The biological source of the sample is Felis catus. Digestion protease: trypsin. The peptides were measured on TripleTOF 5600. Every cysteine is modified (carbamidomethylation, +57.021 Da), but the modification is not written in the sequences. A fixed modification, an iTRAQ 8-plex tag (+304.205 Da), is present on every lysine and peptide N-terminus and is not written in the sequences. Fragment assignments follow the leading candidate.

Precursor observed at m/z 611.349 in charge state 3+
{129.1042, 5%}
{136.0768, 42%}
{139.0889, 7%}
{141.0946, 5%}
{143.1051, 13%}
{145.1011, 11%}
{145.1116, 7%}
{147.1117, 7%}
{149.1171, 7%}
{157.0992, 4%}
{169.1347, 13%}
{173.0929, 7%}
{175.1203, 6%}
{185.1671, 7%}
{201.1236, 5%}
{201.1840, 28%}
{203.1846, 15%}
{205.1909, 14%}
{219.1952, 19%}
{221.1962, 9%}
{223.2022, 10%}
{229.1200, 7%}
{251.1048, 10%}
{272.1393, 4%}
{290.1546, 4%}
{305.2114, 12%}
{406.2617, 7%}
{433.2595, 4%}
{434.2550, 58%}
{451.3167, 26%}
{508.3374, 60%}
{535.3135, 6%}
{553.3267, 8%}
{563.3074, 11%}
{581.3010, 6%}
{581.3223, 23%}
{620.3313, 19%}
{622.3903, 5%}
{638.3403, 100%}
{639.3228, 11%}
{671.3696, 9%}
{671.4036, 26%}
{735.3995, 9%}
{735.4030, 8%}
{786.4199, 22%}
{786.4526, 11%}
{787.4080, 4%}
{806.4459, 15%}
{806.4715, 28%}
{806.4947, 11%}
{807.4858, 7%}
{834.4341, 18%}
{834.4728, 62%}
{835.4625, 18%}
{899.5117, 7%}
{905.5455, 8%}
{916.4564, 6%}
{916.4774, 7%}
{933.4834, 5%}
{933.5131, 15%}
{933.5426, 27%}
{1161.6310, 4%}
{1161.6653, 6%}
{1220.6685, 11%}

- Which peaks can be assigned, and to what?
  imm. Y (136.08); internal ID-CO (201.12); internal ID (229.12); cleaved tag (305.21); a1 (406.26); b1 (434.26); y1 (451.32); y2 (508.34); a2 (553.33); b2-H2O (563.31); b2 (581.32); b3-H2O (620.33); b3 (638.34); y3 (671.40); b4 (735.40); y4 (786.42); a5 (806.47); b5 (834.47); y5 (899.51); b6 (933.54); b8 (1161.63)

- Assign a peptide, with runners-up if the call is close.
  EFGPVVIDYGK (high)